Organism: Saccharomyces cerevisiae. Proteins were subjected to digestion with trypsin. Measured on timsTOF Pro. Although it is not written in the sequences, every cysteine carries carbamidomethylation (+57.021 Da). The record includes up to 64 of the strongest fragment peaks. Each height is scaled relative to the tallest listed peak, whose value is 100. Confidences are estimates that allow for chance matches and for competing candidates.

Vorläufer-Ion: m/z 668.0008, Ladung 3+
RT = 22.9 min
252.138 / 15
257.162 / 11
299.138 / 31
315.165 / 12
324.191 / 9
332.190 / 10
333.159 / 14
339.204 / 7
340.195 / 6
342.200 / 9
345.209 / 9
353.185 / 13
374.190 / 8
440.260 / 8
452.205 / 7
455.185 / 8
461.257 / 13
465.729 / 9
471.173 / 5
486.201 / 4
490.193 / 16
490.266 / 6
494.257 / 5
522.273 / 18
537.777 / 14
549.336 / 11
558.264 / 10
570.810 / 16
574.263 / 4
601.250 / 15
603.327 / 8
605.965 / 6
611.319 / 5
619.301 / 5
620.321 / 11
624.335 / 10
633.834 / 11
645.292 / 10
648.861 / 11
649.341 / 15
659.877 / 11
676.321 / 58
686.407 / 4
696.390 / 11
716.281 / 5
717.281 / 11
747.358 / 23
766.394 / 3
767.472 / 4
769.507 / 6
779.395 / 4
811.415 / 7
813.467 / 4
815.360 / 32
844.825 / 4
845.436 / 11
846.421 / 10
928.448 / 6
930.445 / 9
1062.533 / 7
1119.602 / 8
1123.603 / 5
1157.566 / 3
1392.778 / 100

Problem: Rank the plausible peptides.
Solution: YYYPEVILDVAGEASNAK (99%)

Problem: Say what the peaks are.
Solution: 299.14 -> a2; 315.17 -> y3-NH3; 324.19 -> int. EVI-H2O; 332.19 -> y3; 342.20 -> int. EVI; 374.19 -> y8++; 490.19 -> b3; 490.27 -> y5; 537.78 -> y11++; 619.30 -> y6; 676.32 -> y7; 716.28 -> b5; 747.36 -> y8; 815.36 -> b6; 846.42 -> y9; 928.45 -> b7

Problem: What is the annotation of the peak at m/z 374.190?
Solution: That's y8++ at m/z 374.190, in other words the last 8 residues (AGEASNAK), charge 2+.

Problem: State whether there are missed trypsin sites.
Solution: Zero.

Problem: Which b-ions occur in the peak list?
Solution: b3, b5, b6 and b7.